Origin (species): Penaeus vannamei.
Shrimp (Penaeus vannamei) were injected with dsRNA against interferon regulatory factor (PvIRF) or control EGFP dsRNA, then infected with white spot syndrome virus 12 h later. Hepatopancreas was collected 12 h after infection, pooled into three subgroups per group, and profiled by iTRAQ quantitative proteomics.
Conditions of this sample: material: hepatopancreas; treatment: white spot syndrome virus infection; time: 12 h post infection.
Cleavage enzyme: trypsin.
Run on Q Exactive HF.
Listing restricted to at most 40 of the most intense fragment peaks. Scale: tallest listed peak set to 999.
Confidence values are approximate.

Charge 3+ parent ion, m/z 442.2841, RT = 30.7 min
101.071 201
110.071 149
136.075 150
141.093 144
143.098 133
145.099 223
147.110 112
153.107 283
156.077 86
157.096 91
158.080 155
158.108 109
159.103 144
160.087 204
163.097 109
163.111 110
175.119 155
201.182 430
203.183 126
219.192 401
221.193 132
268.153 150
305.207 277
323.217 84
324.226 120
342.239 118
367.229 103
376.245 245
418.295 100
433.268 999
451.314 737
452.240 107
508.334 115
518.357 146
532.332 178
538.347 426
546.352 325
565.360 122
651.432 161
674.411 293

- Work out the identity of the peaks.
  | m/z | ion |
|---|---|
| 451.314 | y1 +K[iTRAQ8plex] |
| 538.347 | y2 +S |
| 651.432 | y3 +L |
| 376.245 | b1 +[iTRAQ8plex]-A |
| 433.268 | b2 +G |
| 546.352 | b3 +I |
| 674.411 | b4 +Q |
| 518.357 | a3 |
| 101.071 | immonium Q |

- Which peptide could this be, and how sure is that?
  [iTRAQ8plex]-AGIQLSK[iTRAQ8plex] (prob. 98%)

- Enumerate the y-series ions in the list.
  y1, y2 and y3.

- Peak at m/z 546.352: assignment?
  For m/z 546.352, the assignment is b3: the first 3 residues (AGI), charge 1+.

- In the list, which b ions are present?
  b1, b2, b3 and b4.

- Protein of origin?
  Glyceraldehyde-3-phosphate dehydrogenase (C7M84_002269, A0A3R7PW84), residues 426 to 432; number of other genes with the same peptide: 1.